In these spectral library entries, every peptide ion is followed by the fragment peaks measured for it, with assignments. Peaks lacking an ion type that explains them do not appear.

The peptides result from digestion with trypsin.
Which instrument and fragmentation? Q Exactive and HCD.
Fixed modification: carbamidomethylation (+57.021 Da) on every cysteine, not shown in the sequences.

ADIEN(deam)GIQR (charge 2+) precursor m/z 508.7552
  84.045  15 [E-H2O immonium]
  86.097  999 [L/I immonium]
  101.071  18 [Q immonium]
  143.118  60 [internal GI-CO]
  159.076  65 [a2]
  171.113  77 [internal GI]
  175.119  92 [y1]
  187.071  83 [b2]
  215.139  61 [internal IE-CO]
  225.123  20 [internal IE-H2O]
  242.150  47 [internal IQ]
  243.134  52 [internal IE]
  272.160  15 [a3]
  286.152  25 [y2-NH3]
  300.155  40 [b3]
  303.177  40 [y2]
  473.283  164 [y4]
  588.310  210 [y5]
  699.340  44 [y6-H2O]
  717.352  251 [y6]
  830.437  93 [y7]
Estimated confidence: 99%

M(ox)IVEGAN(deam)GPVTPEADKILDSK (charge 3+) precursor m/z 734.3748
  197.128  131 [b2-CH4SO]
  199.108  54 [internal TP]
  201.123  76 [internal VT]
  216.134  40 [y2-H2O]
  227.103  61 [internal PE]
  229.118  81 [internal VE]
  233.132  999 [a2]
  234.145  353 [y2]
  258.108  48 [internal EGA]
  261.127  468 [b2]
  280.166  36 [internal PVT-H2O]
  286.140  66 [internal VEG]
  296.197  106 [b3-CH4SO]
  298.176  121 [internal PVT]
  332.200  55 [a3]
  349.171  95 [y3]
  355.198  42 [internal GPVT]
  360.195  417 [b3]
  369.177  42 [internal N(deam)GPV]
  413.167  49 [internal PEAD]
  462.256  80 [y4]
  489.238  54 [b4]
  541.262  73 [internal PEADK]
  558.301  167 [y10^2]
  575.340  51 [y5]
  608.825  83 [y11^2]
  654.346  64 [internal PEADKI]
  703.435  75 [y6]
  706.885  88 [y13^2]
  725.346  71 [b8-CH4SO]
  789.344  108 [b8]
  792.909  70 [y15^2]
  793.410  76 [y15^2 isotope]
  818.461  46 [y7]
  856.939  56 [y17^2]
  857.440  92 [y17^2 isotope]
  889.498  82 [y8]
  912.955  38 [y18-NH3^2]
  921.462  55 [y18^2]
  970.994  52 [y19^2]
  1018.542  43 [y9]
  1097.584  45 [y10-H2O]
  1115.594  655 [y10]
  1216.643  203 [y11]
  1412.763  75 [y13]
  1469.784  35 [y14]
Estimated confidence: 98%

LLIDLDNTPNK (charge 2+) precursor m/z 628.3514
  87.056  36 [N immonium]
  129.102  199 [y1-H2O]
  130.086  48 [y1-NH3]
  147.113  76 [y1]
  199.180  999 [a2]
  201.123  76 [internal ID-CO]
  212.103  56 [internal PN]
  227.175  600 [b2]
  229.118  123 [internal ID]
  261.156  50 [y2]
  340.199  33 [y3-H2O]
  340.259  25 [b3]
  341.181  51 [y3-NH3]
  342.202  78 [internal LID]
  358.208  348 [y3]
  455.286  52 [b4]
  459.257  69 [y4]
  573.299  113 [y5]
  670.316  22 [y6-H2O]
  688.326  203 [y6]
  801.410  202 [y7]
  898.424  30 [y8-H2O]
  899.415  28 [y8-NH3]
  916.437  338 [y8]
  1011.507  27 [y9-H2O]
  1029.521  319 [y9]
  1142.605  37 [y10]
Estimated confidence: 99%

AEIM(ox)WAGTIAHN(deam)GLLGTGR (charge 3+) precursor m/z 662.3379
  159.092  141 [W immonium]
  173.092  543 [a2]
  175.119  127 [y1]
  197.129  115 [internal TI-H2O]
  201.087  999 [b2]
  209.103  98 [internal AH]
  215.139  97 [internal TI]
  258.124  72 [internal WA]
  261.127  318 [internal IM(ox)]
  286.176  73 [a3]
  306.127  190 [internal M(ox)W-CO]
  314.171  404 [b3]
  334.122  195 [internal M(ox)W]
  390.210  215 [y4]
  405.159  129 [internal M(ox)WA]
  443.196  67 [b4-H2O]
  454.242  79 [y9-H2O^2]
  461.207  160 [b4]
  463.246  367 [y9^2]
  498.766  169 [y10^2]
  503.294  124 [y5]
  555.308  92 [y11^2]
  616.378  66 [y6]
  625.339  96 [y13-H2O^2]
  634.342  474 [y13^2]
  641.005  74 [precursor-CH4SO^3]
  669.860  565 [y14^2]
  673.399  903 [y7]
  753.895  87 [y15-H2O^2]
  754.390  158 [y15-NH3^2]
  762.900  712 [y15^2]
  770.415  105 [y8-H2O]
  788.426  969 [y8]
  804.419  145 [y16-CH4SO^2]
  804.919  195 [y16-CH4SO^2 isotope]
  836.419  254 [y16^2]
  925.485  569 [y9]
  996.523  524 [y10]
  1109.607  134 [y11]
  1267.676  164 [y13]
  1338.716  86 [y14]
Estimated confidence: 99%

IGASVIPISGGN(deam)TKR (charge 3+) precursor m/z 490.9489
  143.118  142 [a2]
  159.077  37 [internal AS]
  159.113  65 [internal SV-CO]
  171.113  459 [b2]
  173.128  40 [internal IS-CO]
  175.119  276 [y1]
  183.149  436 [internal IP-CO]
  185.165  103 [internal VI-CO]
  187.108  163 [internal SV]
  198.087  96 [internal GAS-H2O]
  201.123  82 [internal IS]
  211.144  182 [internal IP]
  213.160  35 [internal VI]
  216.098  94 [internal GAS]
  240.134  179 [internal ASV-H2O]
  242.150  78 [b3]
  258.145  103 [internal ASV]
  282.181  37 [internal SVI-H2O]
  298.175  47 [internal PIS]
  300.191  39 [internal SVI]
  311.171  79 [b4-H2O]
  315.166  267 [internal GASV]
  329.182  36 [b4]
  360.685  70 [y7^2]
  400.255  97 [a5]
  404.262  135 [y3]
  410.240  100 [b5-H2O]
  428.250  128 [b5]
  465.754  401 [y9^2]
  522.296  74 [y10^2]
  523.327  55 [b6-H2O]
  541.336  66 [b6]
  576.309  46 [y5]
  633.331  150 [y6]
  720.365  885 [y7]
  833.447  115 [y8]
  912.490  36 [y9-H2O]
  930.500  999 [y9]
  1043.585  75 [y10]
Estimated confidence: 98%